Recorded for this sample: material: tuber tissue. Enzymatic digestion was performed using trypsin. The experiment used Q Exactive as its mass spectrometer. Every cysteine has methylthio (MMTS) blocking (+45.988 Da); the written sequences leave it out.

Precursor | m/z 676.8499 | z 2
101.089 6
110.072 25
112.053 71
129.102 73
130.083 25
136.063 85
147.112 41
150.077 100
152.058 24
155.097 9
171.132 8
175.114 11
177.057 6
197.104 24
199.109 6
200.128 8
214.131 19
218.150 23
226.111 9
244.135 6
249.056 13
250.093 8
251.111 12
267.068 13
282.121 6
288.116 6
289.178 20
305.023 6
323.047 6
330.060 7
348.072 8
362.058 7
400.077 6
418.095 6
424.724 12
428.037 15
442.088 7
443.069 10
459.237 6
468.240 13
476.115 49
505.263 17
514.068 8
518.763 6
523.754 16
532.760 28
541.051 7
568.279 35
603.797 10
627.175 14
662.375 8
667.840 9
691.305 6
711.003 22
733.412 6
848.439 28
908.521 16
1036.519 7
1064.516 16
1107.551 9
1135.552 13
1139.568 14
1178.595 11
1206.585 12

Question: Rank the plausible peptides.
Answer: GRPLTHADSEAAK - 99%

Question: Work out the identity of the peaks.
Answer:
147.11 y1
218.15 y2
505.26 y5
1139.57 y11
214.13 b2
662.38 b6
733.41 b7
848.44 b8
424.72 b8^2
468.24 b9^2
1064.52 b10
532.76 b10^2
1135.55 b11
568.28 b11^2
1206.59 b12
603.80 b12^2
129.10 y1-H2O
197.10 b2-NH3
459.24 b9-H2O^2
523.75 b10-H2O^2
1036.52 a10
1107.55 a11
1178.60 a12
667.84 precursor-H2O^2
110.07 imm. H

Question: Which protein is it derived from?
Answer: Uncharacterized protein (LOC102579804, M1CEB0), residues 87 to 99 (not unique: other genes encoding it, 1).

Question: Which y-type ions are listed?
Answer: y1, y2, y5 and y11.

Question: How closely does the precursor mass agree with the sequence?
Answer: Calculation gives m/z 676.8495, hence an error of +0.6 ppm.